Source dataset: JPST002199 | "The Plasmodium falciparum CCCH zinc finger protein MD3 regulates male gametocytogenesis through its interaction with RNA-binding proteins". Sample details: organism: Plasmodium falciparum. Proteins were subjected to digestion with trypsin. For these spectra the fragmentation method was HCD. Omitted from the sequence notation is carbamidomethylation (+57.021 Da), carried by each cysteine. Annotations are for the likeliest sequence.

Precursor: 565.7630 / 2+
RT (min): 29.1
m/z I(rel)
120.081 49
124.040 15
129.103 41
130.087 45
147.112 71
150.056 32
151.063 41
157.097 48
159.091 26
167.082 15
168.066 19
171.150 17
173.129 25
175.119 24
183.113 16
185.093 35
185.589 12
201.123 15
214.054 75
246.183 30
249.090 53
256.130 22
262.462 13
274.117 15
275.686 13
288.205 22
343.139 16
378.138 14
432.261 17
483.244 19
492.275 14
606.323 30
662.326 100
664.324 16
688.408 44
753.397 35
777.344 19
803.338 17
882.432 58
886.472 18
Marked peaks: y1 = 147.112 | y2 = 246.183 | y3 = 432.261 | y5 = 606.323 | y6 = 753.397 | y7 = 882.432 | b2 = 249.090 | b3 = 378.138 | y1-H2O = 129.103 | y1-NH3 = 130.087 | b2-CH4SO = 185.093 | imm(F) = 120.081 | imm(W) = 159.091
Hits:
* TM(+15.99)EFSSWVK (confidence 0.99)
Mods: oxidation on M2
Chemical formula: C51H75N11O16S
Intensity explained: 42%
Observed mass: 1129.511 Da